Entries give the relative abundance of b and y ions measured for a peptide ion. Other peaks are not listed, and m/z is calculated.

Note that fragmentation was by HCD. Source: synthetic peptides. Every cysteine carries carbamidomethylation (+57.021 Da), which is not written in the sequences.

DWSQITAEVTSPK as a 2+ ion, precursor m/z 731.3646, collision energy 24
[1160.616, 150] y11
[1073.584, 50] y10
[945.525, 160] y9
[832.441, 290] y8
[731.393, 1000] y7
[660.356, 40] y6
[630.288, 60] b5
[580.812, 20] y11 2+
[531.314, 20] y5
[517.204, 50] b4
[432.245, 20] y4
[389.146, 30] b3
[331.198, 40] y3
[302.114, 150] b2
[244.166, 30] y2

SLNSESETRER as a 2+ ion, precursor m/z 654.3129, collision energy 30
[1133.507, 760] b10
[1107.503, 160] y9
[993.460, 180] y8
[906.428, 60] y7
[777.385, 250] y6
[610.797, 70] y10 2+
[561.310, 510] y4
[554.255, 710] y9 2+
[531.241, 80] b5
[497.233, 240] y8 2+
[453.717, 80] y7 2+
[402.198, 60] b4
[389.196, 800] y6 2+
[315.166, 230] b3
[304.162, 140] y2
[201.123, 460] b2
[175.119, 1000] y1

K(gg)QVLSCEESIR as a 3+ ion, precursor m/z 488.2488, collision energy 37
[993.467, 60] y8
[959.461, 20] b7
[880.383, 490] y7
[830.419, 40] b6
[793.351, 350] y6
[670.388, 130] b5
[633.320, 970] y5
[583.356, 280] b4
[504.278, 1000] y4
[470.272, 810] b3
[397.179, 70] y6 2+
[375.235, 730] y3
[371.204, 320] b2
[335.698, 10] b5 2+
[292.182, 20] b4 2+
[288.203, 120] y2
[235.640, 10] b3 2+
[175.119, 560] y1

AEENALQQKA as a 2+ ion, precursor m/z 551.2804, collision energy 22
[1030.516, 20] y9
[1012.506, 20] b9
[901.474, 1000] y8
[884.411, 360] b8
[772.431, 550] y7
[756.352, 210] b7
[658.388, 300] y6
[628.294, 370] b6
[587.351, 590] y5
[515.762, 150] y9 2+
[515.210, 430] b5
[506.757, 260] b9 2+
[474.267, 530] y4
[451.241, 400] y8 2+
[444.173, 170] b4
[386.719, 10] y7 2+
[346.208, 390] y3
[330.130, 270] b3
[218.150, 410] y2
[201.087, 910] b2